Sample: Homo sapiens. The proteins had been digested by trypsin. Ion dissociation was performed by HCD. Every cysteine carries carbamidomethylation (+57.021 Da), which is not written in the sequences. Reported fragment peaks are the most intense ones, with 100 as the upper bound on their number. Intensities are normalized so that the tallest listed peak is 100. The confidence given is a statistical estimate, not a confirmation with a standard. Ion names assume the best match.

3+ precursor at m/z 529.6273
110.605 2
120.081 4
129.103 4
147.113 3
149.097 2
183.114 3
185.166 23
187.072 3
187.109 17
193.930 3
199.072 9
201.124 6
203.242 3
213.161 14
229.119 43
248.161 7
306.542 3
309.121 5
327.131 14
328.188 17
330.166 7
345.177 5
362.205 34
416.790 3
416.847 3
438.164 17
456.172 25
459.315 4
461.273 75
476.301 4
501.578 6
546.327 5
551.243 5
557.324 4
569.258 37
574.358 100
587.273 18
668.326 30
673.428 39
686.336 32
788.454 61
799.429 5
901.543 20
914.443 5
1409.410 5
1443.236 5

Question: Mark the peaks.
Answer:
- 147.113: y1 +K
- 248.161: y2 +T
- 362.205: y3 +N
- 461.273: y4 +V
- 574.358: y5 +I
- 673.428: y6 +V
- 788.454: y7 +D
- 901.543: y8 +I
- 187.072: b2 +EG
- 587.273: b6
- 686.336: b7 +V
- 799.429: b8 +I
- 914.443: b9 +D
- 129.103: y1-H2O
- 345.177: y3-NH3
- 327.131: b4-H2O
- 456.172: b5-H2O
- 569.258: b6-H2O
- 668.326: b7-H2O
- 185.166: int LV-CO
- 201.124: int ID-CO
- 213.161: int LV
- 229.119: int ID
- 328.188: int VID
- 330.166: int SEL

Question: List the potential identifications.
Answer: {"EGASELVIDVIVNTK": "very high, 99%"}

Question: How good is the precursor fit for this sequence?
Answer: The calculated value is m/z 529.6260, and the resulting error is +2.4 ppm.

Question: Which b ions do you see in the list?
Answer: b2, b6, b7, b8 and b9.